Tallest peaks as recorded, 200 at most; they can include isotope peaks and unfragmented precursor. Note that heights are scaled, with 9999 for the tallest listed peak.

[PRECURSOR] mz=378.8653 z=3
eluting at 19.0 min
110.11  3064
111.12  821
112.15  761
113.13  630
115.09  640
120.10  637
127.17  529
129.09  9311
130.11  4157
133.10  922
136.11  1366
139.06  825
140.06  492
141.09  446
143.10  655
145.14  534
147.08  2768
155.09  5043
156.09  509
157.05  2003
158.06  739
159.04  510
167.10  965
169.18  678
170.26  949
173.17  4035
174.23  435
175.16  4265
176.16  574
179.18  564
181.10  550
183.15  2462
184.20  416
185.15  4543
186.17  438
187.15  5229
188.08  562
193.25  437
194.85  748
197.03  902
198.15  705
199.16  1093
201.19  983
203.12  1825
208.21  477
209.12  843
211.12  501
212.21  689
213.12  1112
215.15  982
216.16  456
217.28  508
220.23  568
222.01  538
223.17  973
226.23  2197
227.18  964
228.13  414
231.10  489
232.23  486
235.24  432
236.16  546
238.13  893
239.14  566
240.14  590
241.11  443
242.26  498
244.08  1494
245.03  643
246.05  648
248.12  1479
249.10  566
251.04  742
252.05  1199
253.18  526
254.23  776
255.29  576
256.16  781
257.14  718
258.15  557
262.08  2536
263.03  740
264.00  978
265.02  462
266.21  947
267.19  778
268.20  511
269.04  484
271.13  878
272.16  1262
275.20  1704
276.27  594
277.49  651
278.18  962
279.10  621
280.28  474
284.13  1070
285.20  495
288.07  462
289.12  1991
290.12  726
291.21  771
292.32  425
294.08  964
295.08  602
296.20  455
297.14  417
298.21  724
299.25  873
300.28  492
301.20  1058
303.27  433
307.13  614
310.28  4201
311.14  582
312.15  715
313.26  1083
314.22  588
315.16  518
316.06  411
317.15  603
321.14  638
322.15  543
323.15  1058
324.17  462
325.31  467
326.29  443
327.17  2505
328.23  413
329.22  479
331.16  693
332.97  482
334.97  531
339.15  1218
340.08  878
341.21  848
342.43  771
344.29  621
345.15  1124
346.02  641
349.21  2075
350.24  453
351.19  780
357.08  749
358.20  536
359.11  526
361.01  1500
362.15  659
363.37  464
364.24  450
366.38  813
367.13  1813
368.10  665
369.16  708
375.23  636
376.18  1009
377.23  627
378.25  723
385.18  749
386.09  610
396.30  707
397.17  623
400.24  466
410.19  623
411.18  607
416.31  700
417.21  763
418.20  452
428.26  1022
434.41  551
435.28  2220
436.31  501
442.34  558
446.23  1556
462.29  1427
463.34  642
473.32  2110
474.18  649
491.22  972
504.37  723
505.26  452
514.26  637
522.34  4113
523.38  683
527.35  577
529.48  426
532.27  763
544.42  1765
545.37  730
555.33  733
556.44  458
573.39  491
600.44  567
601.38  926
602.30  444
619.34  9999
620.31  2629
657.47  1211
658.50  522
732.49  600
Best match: EATTIPSC[Carbamidomethyl]KK, near certain
Chemical formula: C47H83N13O17S | Monoisotopic mass: 1133.5751 Da | Precursor error: -0.9 ppm | Explained intensity: 22% | Bond coverage: 6 of 9 | Species: Mus musculus | Measured neutral mass: 1133.574 Da
Explained peaks:
y1-H2O: 129.09
y1: 147.08
a2: 173.17
b2-H2O: 183.15
b2: 201.19
y2: 275.20
b3-H2O: 284.13
y5++: 310.28
y3: 435.28
y3 isotope: 436.31
y4: 522.34
y4 isotope: 523.38
y5: 619.34
y5 isotope: 620.31

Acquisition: The sample analysed here came from Mus musculus. The study asks how the C-terminal domain of the transcriptional coactivator PGC-1α binds RNA and assembles protein complexes in muscle cells. Recombinant His-tagged PGC-1α CTD was used to pull down interacting proteins from C2C12 myotube nuclear extracts, with or without RNase treatment, against no-bait controls; TMT proteomics was also performed. The peptides come from proteins digested with trypsin. Fragment tolerance: 0.5 m/z.